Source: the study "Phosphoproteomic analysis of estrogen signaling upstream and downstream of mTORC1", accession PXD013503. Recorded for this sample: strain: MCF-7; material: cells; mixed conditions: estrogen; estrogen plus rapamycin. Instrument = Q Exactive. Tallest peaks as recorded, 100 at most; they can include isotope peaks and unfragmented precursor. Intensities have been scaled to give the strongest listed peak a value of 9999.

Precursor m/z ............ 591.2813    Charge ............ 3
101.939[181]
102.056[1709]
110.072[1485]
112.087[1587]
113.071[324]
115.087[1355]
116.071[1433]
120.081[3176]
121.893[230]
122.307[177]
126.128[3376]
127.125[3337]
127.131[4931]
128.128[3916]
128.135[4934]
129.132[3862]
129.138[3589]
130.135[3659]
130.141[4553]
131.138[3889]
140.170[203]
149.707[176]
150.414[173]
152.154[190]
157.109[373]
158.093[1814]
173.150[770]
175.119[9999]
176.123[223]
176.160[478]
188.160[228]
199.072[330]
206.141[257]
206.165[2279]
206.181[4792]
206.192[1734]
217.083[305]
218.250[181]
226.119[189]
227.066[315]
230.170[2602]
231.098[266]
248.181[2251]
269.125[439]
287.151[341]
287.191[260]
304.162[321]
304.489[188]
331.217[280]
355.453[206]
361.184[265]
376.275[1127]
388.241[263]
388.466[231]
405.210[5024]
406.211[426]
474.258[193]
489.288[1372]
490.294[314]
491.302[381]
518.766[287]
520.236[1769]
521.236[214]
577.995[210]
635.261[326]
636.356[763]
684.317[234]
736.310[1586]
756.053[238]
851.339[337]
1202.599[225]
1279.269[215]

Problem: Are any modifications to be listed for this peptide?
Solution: Yes, the peptide has a TMT 6/10/11-plex tag on the N-terminus.

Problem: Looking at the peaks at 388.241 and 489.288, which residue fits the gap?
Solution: The gap comes to 101.047. The residue that fits is threonine (T), residue mass 101.048.

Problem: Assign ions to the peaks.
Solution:
y1 +R	175.119
y2 +E	304.162
y3 +T	405.210
y4 +D	520.236
y5 +D	635.261
y6 +T	736.310
y7 +D	851.339
b1 +(tmt)-T	331.217
b2 +G	388.241
b3 +T	489.288
b4 +F	636.356
b7++ +RED	518.766
b10++ +TDD	684.317
y1-H2O	157.109
y1-NH3	158.093
DT-H2O internal	199.072
DT internal	217.083
TE internal	231.098
imm E	102.056
imm R-NH3	112.087
imm F	120.081
cleaved tag	230.170
reporter ion	126.128
reporter ion	127.125
reporter ion	127.131
reporter ion	128.128
reporter ion	128.135
reporter ion	129.132
reporter ion	129.138
reporter ion	130.135
reporter ion	130.141
reporter ion	131.138
y1 M+1	176.123
y3 M+1	406.211
b3 M+1	490.294
y4 M+1	521.236

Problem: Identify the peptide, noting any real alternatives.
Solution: (tmt)-TGTFREDTDDTER
Confidence: 99%
Other contenders: none in contention

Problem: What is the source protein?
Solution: Ubiquitin carboxyl-terminal hydrolase 8 (USP8, P40818), residues 616 to 628.

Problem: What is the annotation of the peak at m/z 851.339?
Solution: That peak, m/z 851.339, is y7: the last 7 residues (DTDDTER), charge 1+.

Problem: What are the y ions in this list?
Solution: y1, y2, y3, y4, y5, y6 and y7.